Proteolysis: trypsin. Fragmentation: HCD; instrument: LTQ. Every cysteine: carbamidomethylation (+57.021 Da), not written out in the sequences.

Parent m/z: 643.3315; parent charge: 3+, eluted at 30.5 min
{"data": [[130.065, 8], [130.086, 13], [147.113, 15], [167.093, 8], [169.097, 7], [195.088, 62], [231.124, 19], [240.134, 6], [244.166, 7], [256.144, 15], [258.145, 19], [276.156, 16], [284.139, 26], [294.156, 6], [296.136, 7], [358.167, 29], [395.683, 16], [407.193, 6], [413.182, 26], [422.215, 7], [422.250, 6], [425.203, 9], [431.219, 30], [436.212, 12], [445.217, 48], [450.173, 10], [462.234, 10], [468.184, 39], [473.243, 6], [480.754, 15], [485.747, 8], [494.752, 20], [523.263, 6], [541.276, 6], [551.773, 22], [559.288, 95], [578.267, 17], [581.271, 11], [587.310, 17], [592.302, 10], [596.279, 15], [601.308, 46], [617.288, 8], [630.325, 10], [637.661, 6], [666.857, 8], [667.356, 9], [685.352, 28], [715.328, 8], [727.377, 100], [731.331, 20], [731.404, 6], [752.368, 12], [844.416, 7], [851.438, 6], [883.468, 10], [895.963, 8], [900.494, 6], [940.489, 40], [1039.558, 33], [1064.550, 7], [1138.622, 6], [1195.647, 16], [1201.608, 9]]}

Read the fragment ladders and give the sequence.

Precursor m/z 643.3315, charge 3+, neutral mass 1926.973 Da.

y series read C-terminus first; origin at water plus a proton (19.018):
y1 147.113: +128.095 = K
y2 276.156: +129.043 = E
y3 462.234: +186.078 = W
y4 559.288: +97.054 = P
y5 630.325: +71.037 = A
y6 727.377: +97.052 = P
y 883.468: +156.091 = a gap that could be R, or G + V
y 940.489: +57.021 = G
y 1039.558: +99.069 = V
y 1138.622: +99.064 = V
y 1195.647: +57.025 = G
MH+ exceeds the last y ion by 732.33, corresponding to unidentified residues

The b series goes from the N-terminus, and its starting value is a proton (1.007):
b2 195.088: +194.081 = a gap that could be G + H
b3 296.136: +101.048 = T
b5 468.184: +172.048 = a gap that could be D + G
b6 596.279: +128.095 = K
b 1201.608: +605.329 = unidentified residues

Given the precursor mass, the b ion at 596.279 and the y ion at 1195.647 break bonds that are 137.06 apart: H

Result: <gap 194.081>T<gap 172.048>KHGVVG<gap 156.091>PAPWEK, incomplete where a mass is shown.

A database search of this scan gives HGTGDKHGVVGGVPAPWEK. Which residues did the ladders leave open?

194.081: HG, 194.080 by calculation
172.048: GD, 172.048 by calculation
156.091: GV, 156.090 by calculation
Calculated mass 1926.970 Da; observed 1926.973 Da.

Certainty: very strong
Fragment assignments: 147.11 y1, 276.16 y2, 462.23 y3, 559.29 y4, 630.33 y5, 727.38 y6, 883.47 y8, 940.49 y9, 1039.56 y10, 1138.62 y11, 1195.65 y12, 666.86 y13 2+, 895.96 y18 2+, 195.09 b2, 296.14 b3, 468.18 b5, 596.28 b6, 395.68 b8 2+, 445.22 b9 2+, 494.75 b10 2+, 523.26 b11 2+, 551.77 b12 2+, 1201.61 b13, 601.31 b13 2+, 685.35 b15 2+, 130.09 y1-NH3, 258.15 y2-H2O, 541.28 y4-H2O, 450.17 b5-H2O, 578.27 b6-H2O, 715.33 b7-H2O, 358.17 b7-H2O 2+, 436.21 b9-H2O 2+, 485.75 b10-H2O 2+, 592.30 b13-H2O 2+, 167.09 a2, 637.66 p-NH3 3+, 169.10 int(PA), 256.14 int(PW-CO), 284.14 int(PW), 294.16 int(HGV), 413.18 int(PWE), 422.25 int(KHGV), 581.27 int(PAPWE), 667.36 y13 2+ isotope